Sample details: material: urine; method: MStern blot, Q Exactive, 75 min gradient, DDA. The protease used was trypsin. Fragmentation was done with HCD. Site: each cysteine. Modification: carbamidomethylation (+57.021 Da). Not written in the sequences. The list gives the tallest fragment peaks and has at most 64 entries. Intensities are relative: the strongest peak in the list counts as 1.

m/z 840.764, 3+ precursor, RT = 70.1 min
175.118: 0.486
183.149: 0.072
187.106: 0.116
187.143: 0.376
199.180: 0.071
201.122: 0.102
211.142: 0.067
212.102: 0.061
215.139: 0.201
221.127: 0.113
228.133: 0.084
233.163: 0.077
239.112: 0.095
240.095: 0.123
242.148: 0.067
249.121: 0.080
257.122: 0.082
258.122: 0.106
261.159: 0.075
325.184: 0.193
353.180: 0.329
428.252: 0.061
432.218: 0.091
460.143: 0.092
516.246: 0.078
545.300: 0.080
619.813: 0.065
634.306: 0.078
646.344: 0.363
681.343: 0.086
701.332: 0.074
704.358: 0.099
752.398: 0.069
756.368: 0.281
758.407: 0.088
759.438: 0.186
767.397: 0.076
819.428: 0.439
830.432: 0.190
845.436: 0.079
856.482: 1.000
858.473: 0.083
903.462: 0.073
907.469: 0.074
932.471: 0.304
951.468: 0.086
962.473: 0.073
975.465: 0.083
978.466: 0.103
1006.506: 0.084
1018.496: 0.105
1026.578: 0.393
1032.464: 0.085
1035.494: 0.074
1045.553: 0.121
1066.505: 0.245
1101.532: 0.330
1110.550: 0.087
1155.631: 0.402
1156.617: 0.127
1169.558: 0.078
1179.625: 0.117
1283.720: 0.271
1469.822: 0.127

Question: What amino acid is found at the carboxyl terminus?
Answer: R, arginine.

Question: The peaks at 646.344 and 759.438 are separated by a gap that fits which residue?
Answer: The step is 113.094; leucine or isoleucine (L/I) has residue mass 113.084 and matches it.

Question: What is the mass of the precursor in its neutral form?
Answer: 2519.270 Da, i.e. (m/z − 1.00728) × 3.

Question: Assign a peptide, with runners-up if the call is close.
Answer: QQIYCWATWKEGLPLTIAADR - 99%

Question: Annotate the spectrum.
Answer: y1 = 175.118, internal-LP-28 = 183.149, internal-LT-28 = 187.143, internal-LP = 211.142, internal-LT = 215.139, b2-18 = 239.112, b2-17 = 240.095, internal-QI = 242.148, b2 = 257.122, internal-WA = 258.122, b3-17 = 353.180, y4 = 432.218, b4-17 = 516.246, y5 = 545.300, y6 = 646.344, y7 = 759.438, y8 = 856.482, y10 = 1026.578, y11 = 1155.631, y12 = 1283.720

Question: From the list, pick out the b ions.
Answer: b2.

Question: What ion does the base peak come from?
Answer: m/z 856.482 corresponds to y8, i.e. the last 8 residues (PLTIAADR), charge 1+.

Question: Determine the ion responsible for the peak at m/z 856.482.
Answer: m/z 856.482, ion y8, the last 8 residues (PLTIAADR), charge 1+.

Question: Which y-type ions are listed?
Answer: y1, y4, y5, y6, y7, y8, y10, y11 and y12.